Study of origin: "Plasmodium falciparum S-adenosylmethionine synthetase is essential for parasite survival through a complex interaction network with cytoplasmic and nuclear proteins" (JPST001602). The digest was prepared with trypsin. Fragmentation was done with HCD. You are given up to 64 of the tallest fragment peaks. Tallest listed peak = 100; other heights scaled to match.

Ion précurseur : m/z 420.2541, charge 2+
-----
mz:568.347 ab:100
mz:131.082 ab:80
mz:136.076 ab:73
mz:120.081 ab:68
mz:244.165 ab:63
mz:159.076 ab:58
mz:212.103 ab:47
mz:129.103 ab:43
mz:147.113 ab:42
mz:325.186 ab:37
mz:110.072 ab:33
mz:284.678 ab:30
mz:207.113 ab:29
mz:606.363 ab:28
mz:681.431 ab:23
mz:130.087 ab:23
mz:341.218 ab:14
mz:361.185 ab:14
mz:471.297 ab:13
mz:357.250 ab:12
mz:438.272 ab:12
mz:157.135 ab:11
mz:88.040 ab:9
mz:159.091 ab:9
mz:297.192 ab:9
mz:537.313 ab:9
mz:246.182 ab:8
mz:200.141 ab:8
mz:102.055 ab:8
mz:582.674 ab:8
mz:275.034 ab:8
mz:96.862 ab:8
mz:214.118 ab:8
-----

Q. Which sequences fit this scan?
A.
1. SALPNLPK (confident)

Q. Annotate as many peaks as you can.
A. y(1)-H2O 129.103 | y(1)-NH3 130.087 | a(2) 131.082 | y(1) 147.113 | b(2) 159.076 | PN internal 212.103 | y(2) 244.165 | y(5)++ 284.678 | LPN internal 325.186 | y(6)++ 341.218 | y(3) 357.250 | LPNL internal 438.272 | y(4) 471.297 | y(5) 568.347 | y(6) 681.431

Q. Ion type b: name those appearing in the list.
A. b2.